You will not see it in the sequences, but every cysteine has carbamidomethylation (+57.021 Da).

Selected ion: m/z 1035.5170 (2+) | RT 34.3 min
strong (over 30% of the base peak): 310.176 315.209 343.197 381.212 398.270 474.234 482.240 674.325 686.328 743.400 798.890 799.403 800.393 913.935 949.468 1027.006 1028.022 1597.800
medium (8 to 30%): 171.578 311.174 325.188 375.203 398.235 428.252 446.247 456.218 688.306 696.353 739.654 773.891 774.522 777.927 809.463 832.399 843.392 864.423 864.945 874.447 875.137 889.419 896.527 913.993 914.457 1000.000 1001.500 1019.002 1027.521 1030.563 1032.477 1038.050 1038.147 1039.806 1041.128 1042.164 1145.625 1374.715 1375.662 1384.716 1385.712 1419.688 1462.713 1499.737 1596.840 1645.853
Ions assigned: 310.176 is y2; 325.188 is b4-18; 343.197 is b4; 474.234 is b5; 686.328 is b7; 696.353 is y6; 798.890 is y14^2; 864.423 is y15^2; 913.935 is y16^2; 949.468 is y17^2; 1000.000 is y18^2; 1027.006 is precursor-17^2; 1384.716 is y12; 1499.737 is y13; 1645.853 is b16
Best hit: ATAVMPDGQFKDISLADYK
Confidence: 0.99
Other possibilities: none close
Elemental formula: C92H144N22O30S
Observed mass: 2069.019 Da

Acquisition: The specimen is from Ovis aries. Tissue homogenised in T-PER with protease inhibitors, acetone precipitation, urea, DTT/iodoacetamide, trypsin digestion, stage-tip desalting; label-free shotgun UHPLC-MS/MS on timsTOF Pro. Proteolytic enzyme: trypsin. MS/MS acquired on timsTOF Pro.